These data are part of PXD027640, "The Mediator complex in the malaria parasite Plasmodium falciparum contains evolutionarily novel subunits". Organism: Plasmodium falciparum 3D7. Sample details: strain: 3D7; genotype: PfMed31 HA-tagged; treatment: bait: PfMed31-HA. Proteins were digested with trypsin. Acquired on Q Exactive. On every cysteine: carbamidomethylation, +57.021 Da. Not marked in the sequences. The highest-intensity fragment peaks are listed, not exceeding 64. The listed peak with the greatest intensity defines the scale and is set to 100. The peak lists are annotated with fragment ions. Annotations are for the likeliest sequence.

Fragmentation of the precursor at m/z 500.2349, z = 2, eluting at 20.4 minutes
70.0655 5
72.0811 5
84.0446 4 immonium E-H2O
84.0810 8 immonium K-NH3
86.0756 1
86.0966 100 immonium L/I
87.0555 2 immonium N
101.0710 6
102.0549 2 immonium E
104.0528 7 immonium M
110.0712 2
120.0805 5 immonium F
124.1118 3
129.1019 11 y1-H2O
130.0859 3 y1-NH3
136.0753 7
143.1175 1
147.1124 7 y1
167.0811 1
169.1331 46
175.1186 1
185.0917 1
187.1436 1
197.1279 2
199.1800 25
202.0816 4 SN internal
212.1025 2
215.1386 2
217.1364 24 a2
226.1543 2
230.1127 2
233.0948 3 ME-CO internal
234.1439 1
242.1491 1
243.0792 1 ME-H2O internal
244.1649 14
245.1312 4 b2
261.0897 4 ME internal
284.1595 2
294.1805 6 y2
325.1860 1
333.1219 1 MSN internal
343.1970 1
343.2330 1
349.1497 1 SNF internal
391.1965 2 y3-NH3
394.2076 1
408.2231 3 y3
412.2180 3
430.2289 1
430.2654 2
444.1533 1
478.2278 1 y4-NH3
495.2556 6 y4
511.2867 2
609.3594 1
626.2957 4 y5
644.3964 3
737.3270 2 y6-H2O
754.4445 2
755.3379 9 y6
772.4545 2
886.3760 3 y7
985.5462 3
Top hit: LMEMSNFK
Confidence in the match: very high, 99%
Mods: none | Formula: C43H70N10O13S2 | Observed mass: 998.455 Da | Order not shown by the fragments: none